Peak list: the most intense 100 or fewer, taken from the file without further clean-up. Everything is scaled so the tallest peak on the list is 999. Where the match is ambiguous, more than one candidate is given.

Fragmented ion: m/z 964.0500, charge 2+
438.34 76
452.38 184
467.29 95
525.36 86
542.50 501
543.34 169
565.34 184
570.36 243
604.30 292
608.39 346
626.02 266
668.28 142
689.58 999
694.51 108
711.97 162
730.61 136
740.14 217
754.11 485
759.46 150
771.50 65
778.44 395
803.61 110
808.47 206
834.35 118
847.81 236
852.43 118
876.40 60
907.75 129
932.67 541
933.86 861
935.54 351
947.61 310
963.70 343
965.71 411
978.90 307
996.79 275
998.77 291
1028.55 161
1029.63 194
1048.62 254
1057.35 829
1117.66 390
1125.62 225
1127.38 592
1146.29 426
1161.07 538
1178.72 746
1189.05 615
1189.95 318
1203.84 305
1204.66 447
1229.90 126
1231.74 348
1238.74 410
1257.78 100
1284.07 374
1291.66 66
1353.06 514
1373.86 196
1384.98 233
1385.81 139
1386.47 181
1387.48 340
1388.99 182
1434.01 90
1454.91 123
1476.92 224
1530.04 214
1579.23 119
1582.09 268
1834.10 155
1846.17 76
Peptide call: AVAGVIDLGTVEIFPIFR(+10) [medium]
Explained peaks:
y4: 542.50
y5: 689.58
y10: 1189.05
y13: 1530.04
b11: 996.79
b12: 1125.62
b13: 1238.74
y4-NH3: 525.36
b7-H2O: 608.39
y4 isotope: 543.34
y10 isotope: 1189.95

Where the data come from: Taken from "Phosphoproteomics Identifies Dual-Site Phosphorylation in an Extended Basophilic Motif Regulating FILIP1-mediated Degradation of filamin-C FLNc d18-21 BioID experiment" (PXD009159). The sample was obtained from Mus musculus. The sample: strain: C2; material: myotubes; treatment: electrical pulse stimulation 4 h; time: differentiation day 4; extract: streptavidin pull-down of biotinylated proteins; mixed conditions: BirA* control, BirA*-FLNc d18-21 with biotin, BirA*-FLNc d18-21 without biotin. Proteins were proteolysed with trypsin. The spectra were recorded on LTQ Orbitrap Elite. Fragment tolerance: 0.5 m/z.